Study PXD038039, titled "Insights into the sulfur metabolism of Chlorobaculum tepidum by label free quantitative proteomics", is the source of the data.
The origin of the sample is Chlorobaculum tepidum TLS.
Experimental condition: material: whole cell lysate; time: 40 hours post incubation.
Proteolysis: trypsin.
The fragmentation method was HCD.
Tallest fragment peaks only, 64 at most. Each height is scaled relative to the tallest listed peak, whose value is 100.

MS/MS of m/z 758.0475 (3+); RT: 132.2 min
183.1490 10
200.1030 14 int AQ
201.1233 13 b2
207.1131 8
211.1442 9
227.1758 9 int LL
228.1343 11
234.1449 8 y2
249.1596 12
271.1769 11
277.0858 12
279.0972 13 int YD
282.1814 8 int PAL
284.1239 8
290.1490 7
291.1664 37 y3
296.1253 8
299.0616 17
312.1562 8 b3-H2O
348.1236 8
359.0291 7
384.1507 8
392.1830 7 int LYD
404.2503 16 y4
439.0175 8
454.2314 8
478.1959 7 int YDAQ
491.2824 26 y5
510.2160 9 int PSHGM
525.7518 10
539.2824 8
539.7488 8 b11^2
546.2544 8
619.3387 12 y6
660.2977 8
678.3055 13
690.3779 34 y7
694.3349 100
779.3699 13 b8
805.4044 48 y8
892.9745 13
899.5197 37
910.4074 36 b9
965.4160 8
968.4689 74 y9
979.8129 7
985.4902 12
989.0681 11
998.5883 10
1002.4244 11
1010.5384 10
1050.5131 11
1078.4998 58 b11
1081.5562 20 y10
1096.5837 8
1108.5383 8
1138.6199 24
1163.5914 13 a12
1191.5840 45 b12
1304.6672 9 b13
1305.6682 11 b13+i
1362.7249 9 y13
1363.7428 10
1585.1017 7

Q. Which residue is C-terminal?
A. K (lysine).

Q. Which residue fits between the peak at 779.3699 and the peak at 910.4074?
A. Gap: 131.0375 | Match: methionine (M) | Residue mass: 131.0405

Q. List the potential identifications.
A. LSEAPSHGMPALLYDAQSIGSK
Assignment confidence: 99%
Not ruled out: nothing close